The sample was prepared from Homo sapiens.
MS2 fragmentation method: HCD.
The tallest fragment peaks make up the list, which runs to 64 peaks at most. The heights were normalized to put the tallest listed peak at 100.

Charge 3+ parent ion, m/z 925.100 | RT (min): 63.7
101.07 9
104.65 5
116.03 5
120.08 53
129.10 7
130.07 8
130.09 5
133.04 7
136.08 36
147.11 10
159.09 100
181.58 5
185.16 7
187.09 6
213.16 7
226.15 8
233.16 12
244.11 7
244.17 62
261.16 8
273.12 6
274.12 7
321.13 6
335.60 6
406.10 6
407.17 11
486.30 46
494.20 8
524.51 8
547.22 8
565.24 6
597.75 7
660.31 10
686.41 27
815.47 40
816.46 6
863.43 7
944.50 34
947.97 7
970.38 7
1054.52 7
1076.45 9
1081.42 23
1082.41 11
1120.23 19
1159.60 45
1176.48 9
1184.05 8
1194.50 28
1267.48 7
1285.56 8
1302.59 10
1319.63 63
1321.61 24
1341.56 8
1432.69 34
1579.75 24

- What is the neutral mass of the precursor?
  2772.278 Da; that is (m/z − 1.00728) times 3.

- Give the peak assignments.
  y2 +KN at 261.16 | y4 +KP at 486.30 | y6 +SI at 686.41 | y7 +E at 815.47 | y8 +E at 944.50 | y10 +SQ at 1159.60 | y11 +C(+57.02) at 1319.63 | y11 2+ at 660.31 | y12 +I at 1432.69 | y13 +F at 1579.75 | y21 2+ at 1184.05 | b3 +YGW at 407.17 | b4 +S at 494.20 | b5 +A at 565.24 | b10 at 1081.42 | b11 +I at 1194.50 | b12 +F at 1341.56 | y1-NH3 at 116.03 | y11-NH3 at 1302.59 | b5-H2O at 547.22 | b11-H2O at 1176.48 | internal-KP at 226.15 | internal-GW at 244.11 | internal-SGQ at 273.12 | internal-WS at 274.12 | imm. Q at 101.07 | imm. F at 120.08 | imm. C(cam) at 133.04 | imm. Y at 136.08 | imm. W at 159.09

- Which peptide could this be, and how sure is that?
  1. YGWSADESGQIFIC(+57.02)SQEESIKPKN - near certain

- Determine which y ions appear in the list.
  y2, y4, y6, y7, y8, y10, y11, y12, y13 and y21.

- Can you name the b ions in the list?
  b3, b4, b5, b10, b11 and b12.

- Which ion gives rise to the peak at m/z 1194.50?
  For m/z 1194.50, the assignment is b11: the first 11 residues (YGWSADESGQI), charge 1+.